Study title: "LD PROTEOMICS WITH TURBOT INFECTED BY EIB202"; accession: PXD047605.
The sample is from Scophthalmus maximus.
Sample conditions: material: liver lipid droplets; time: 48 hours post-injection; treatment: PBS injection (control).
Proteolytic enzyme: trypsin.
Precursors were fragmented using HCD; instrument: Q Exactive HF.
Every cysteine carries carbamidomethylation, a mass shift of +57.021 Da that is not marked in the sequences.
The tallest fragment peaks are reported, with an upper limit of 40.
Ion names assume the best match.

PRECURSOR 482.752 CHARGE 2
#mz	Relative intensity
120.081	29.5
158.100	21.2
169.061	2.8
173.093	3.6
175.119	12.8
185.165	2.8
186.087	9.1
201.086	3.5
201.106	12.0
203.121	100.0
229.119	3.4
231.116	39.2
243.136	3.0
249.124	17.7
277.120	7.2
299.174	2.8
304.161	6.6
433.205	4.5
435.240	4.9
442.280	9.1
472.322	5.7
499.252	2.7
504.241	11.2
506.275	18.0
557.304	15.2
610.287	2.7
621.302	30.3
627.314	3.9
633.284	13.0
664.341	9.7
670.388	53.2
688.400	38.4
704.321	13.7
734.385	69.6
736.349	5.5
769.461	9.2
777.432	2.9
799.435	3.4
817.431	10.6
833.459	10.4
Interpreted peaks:
203.12 → a2
734.39 → y6
670.39 → y6-CH4SO
231.12 → b2
621.30 → y5
506.28 → y4
557.30 → y5-CH4SO
175.12 → y1
833.46 → y7
769.46 → y7-CH4SO
442.28 → y4-CH4SO
435.24 → y3
229.12 → internal LD
Best hit: MVLDAIM[+15.9949]R (99%)
Molecular formula: C40H73N11O12S2
Monoisotopic mass: 963.4882 Da
Matched intensity: 60%
Bonds covered: 6 of 7
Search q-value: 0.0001
Residues whose order the peaks leave open: I6-M7
Likely co-fragmented peptide: ANLEAQIAEAEER [z=3] - b2 186.09, b3 299.17, y2 304.16, y3 433.21, b5 499.25, y4 504.24, b6 627.31, y5 633.28, y6 704.32